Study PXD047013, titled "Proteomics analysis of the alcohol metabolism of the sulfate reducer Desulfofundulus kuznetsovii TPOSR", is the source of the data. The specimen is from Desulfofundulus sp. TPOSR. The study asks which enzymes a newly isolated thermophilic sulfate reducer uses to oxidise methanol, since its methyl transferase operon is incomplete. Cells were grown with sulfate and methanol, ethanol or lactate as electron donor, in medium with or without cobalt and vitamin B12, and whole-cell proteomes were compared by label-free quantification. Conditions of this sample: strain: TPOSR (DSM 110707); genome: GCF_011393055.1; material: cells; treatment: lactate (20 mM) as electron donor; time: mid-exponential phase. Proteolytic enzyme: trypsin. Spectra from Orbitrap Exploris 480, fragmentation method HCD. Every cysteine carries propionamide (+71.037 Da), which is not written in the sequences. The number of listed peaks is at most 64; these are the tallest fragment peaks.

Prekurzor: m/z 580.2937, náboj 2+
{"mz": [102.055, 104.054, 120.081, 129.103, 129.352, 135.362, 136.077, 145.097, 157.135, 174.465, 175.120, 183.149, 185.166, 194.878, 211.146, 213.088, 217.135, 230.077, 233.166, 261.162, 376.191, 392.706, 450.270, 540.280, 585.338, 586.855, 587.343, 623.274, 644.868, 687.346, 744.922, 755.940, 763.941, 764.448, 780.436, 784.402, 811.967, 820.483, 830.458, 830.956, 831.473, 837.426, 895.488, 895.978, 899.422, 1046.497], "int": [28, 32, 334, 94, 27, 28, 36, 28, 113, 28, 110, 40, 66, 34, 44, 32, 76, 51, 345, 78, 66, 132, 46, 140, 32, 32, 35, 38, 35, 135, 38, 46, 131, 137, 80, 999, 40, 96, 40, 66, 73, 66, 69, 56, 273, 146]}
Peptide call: IFDPFYTTR (0.99)
Elemental formula: C56H78N12O15
Calculated monoisotopic mass: 1158.5710 Da
Matched intensity: 60%
Cleavages seen: 6 of 8
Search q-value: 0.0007
Neutral mass: 1158.573 Da
Residues whose order the peaks leave open: Y6-T8
Ion assignments:
ion	m/z
y1 +R	175.12
y4 +YTT	540.28
y5 +F	687.35
y6 +P	784.40
y6^2+	392.71
y7 +D	899.42
y8 +F	1046.50
b2 +IF	261.16
b3 +D	376.19
a2	233.17
internal DP	213.09
immonium F	120.08
immonium Y	136.08